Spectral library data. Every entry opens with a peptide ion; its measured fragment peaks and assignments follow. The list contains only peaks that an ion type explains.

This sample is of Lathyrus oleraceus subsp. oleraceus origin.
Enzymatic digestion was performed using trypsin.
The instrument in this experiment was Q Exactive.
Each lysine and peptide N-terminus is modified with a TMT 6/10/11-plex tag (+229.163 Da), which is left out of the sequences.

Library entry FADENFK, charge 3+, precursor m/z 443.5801
120.081 = 52 Imm-F
230.170 = 93 intact tag
349.243 = 23 a1
359.248 = 3 y1-NH3
376.275 = 100 y1
377.238 = 61 b1
420.281 = 14 a2
448.276 = 36 b2
523.343 = 21 y2
563.302 = 96 b3
620.360 = 15 y3-NH3
664.351 = 12 a4
674.333 = 2 b4-H2O
692.344 = 15 b4
778.393 = 3 a5
806.387 = 7 b5
Confidence in the match: very high

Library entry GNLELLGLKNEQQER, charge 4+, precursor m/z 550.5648
112.087 = 2 Imm-R-NH3
143.118 = 4 internal LG-CO
158.093 = 5 y1-NH3
171.112 = 2 internal LG
175.119 = 21 y1
230.170 = 36 intact tag
240.098 = 5 internal EQ-H2O
243.134 = 2 internal LE
257.125 = 2 internal QQ
258.109 = 2 internal EQ
259.197 = 3 a1
284.197 = 1 internal LLG
287.136 = 1 y2-NH3
287.192 = 9 b1
304.161 = 3 y2
373.240 = 12 a2
401.235 = 57 b2
415.193 = 2 y3-NH3
432.221 = 3 y3
469.299 = 4 internal LELL
471.349 = 2 internal LK
486.324 = 33 a3
514.319 = 50 b3
528.371 = 9 internal GLK
542.268 = 2 y4-H2O
543.252 = 2 y4-NH3
560.279 = 12 y4
615.366 = 23 a4
626.332 = 2 b4-NH3
641.457 = 2 internal LGLK
643.359 = 100 b4
671.311 = 4 y5-H2O
689.321 = 43 y5
728.451 = 7 a5
756.442 = 30 b5
786.335 = 2 y6-NH3
926.548 = 2 b7
Confidence in the match: high

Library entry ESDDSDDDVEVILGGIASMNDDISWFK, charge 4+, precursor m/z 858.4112
120.080 = 7 Imm-F
143.118 = 4 internal LG-CO
159.091 = 12 Imm-W
171.113 = 3 internal LG
175.071 = 7 internal SD-CO
183.113 = 3 internal IS-H2O
185.165 = 3 internal VI-CO
187.108 = 4 internal DV-CO
201.123 = 3 internal IS
203.066 = 3 internal SD
213.160 = 4 internal VI
215.103 = 2 internal DV
227.175 = 3 internal IL
228.134 = 6 internal LGG
229.118 = 10 internal VE
230.077 = 6 internal ND
230.170 = 24 intact tag
231.061 = 6 internal DD
246.091 = 2 internal MN
246.123 = 3 internal SW-CO
274.119 = 4 internal SW
299.171 = 2 internal GGIA
344.144 = 2 internal DVE
345.104 = 5 internal NDD
346.088 = 6 internal DDD
359.213 = 4 b1
376.276 = 60 y1
433.121 = 3 internal DDSD
476.145 = 4 internal MNDD
523.344 = 94 y2
561.272 = 8 b3
676.299 = 25 b4
709.425 = 18 y3
745.323 = 4 b5-H2O
763.333 = 17 b5
796.456 = 40 y4
878.357 = 9 b6
909.539 = 7 y5
993.384 = 13 b7
1090.398 = 16 b8-H2O
1108.411 = 100 b8
1207.481 = 31 b9
1336.523 = 35 b10
1435.591 = 7 b11
Confidence in the match: very high

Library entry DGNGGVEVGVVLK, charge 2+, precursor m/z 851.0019
229.094 = 3 internal GNG
230.170 = 100 intact tag
256.166 = 6 internal VGV
345.197 = 24 b1
374.223 = 4 a2
376.276 = 58 y1
402.220 = 7 b2
488.268 = 11 a3
489.360 = 33 y2
516.261 = 15 b3
573.282 = 12 b4
588.429 = 24 y3
602.310 = 7 a5
613.276 = 4 b5-NH3
630.304 = 46 b5
687.494 = 8 y4
701.376 = 27 a6
729.373 = 31 b6
744.518 = 26 y5
830.420 = 10 a7
840.409 = 5 b7-H2O
841.392 = 7 b7-NH3
842.492 = 5 parent-NH3^2
843.586 = 17 y6
858.415 = 68 b7
929.487 = 7 a8
939.478 = 4 b8-H2O
954.618 = 4 y7-H2O
957.484 = 25 b8
972.627 = 7 y7
997.478 = 4 b9-NH3
1014.508 = 56 b9
1085.578 = 8 a10
1113.567 = 32 b10
1212.649 = 11 b11
1356.807 = 6 y12
1700.996 = 84 parent
Confidence in the match: very high

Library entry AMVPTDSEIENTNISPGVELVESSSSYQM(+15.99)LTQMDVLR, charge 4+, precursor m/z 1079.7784
136.075 = 7 Imm-Y
155.081 = 13 internal PG
175.119 = 17 y1
185.165 = 2 internal LV-CO
197.129 = 3 internal VP
198.087 = 4 internal NT-H2O
199.071 = 8 internal TD-H2O
201.124 = 3 internal IS
213.160 = 2 internal LV
215.139 = 6 internal LT
216.098 = 13 internal NT
217.082 = 5 internal TD
226.082 = 5 internal EN-H2O
228.134 = 2 internal NI
229.118 = 5 internal VE
230.170 = 8 intact tag
242.113 = 6 internal SPG
243.133 = 8 internal EI
244.092 = 4 internal EN
254.150 = 12 internal PGV
271.177 = 5 y2-NH3
273.212 = 3 a1
286.139 = 2 internal GVE
288.203 = 10 y2
296.124 = 4 internal PTD-H2O
301.207 = 12 b1
314.135 = 8 internal PTD
330.166 = 2 internal SEI
341.181 = 2 internal SPGV
342.202 = 4 internal VEL
355.197 = 4 internal ISPG
383.192 = 23 internal PGVE
387.271 = 23 y3
401.166 = 2 internal PTDS
404.253 = 6 a2
432.248 = 44 b2
476.180 = 2 internal TQMD
496.276 = 15 internal PGVEL
502.298 = 8 y4
503.323 = 12 a3
530.207 = 4 internal PTDSE
531.316 = 100 b3
595.346 = 3 internal PGVELV
633.338 = 12 y5
729.417 = 12 b5
761.397 = 12 y6
844.443 = 33 b6
862.444 = 19 y7
913.464 = 12 b7-H2O
931.476 = 10 b7
975.529 = 14 y8
1032.523 = 8 a8
1042.506 = 12 b8-H2O
1058.568 = 10 y9-CH4SO
1060.518 = 56 b8
1122.568 = 3 y9
1173.604 = 20 b9
1186.623 = 9 y10-CH4SO
1232.616 = 2 y10-H2O
1302.646 = 18 b10
1349.690 = 8 y11-CH4SO
1436.725 = 6 y12-CH4SO
1517.744 = 3 b12
1523.756 = 6 y13-CH4SO
1569.735 = 2 y13-H2O
1610.789 = 5 y14-CH4SO
1697.814 = 3 y15-CH4SO
1698.829 = 4 y15-CH4SO+i
Confidence in the match: very high

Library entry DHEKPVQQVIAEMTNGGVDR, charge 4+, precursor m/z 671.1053
110.072 = 2 Imm-H
112.087 = 3 Imm-R-NH3
157.107 = 2 y1-H2O
158.092 = 5 y1-NH3
169.133 = 6 internal PV-CO
173.092 = 3 internal AE-CO
175.119 = 41 y1
185.128 = 2 internal IA
197.128 = 3 internal PV
201.087 = 5 internal AE
230.170 = 30 intact tag
257.124 = 4 internal QQ
273.119 = 9 y2-NH3
290.146 = 16 y2
325.186 = 5 internal PVQ
329.145 = 2 internal GGVD
345.197 = 10 b1
446.236 = 3 y4
453.246 = 3 internal PVQQ
454.260 = 3 a2
482.256 = 7 b2
486.229 = 2 y5-NH3
503.257 = 34 y5
611.298 = 14 b3
702.386 = 2 b8-NH3^2
940.560 = 11 a4
961.409 = 2 y9-NH3
968.559 = 100 b4
1065.610 = 15 b5
1136.682 = 36 a6
1164.677 = 46 b6
1264.743 = 21 a7
1292.735 = 79 b7
1392.800 = 28 a8
1403.772 = 3 b8-NH3
1420.794 = 92 b8
1491.870 = 9 a9
1519.864 = 24 b9
1632.948 = 3 b10
Confidence in the match: very high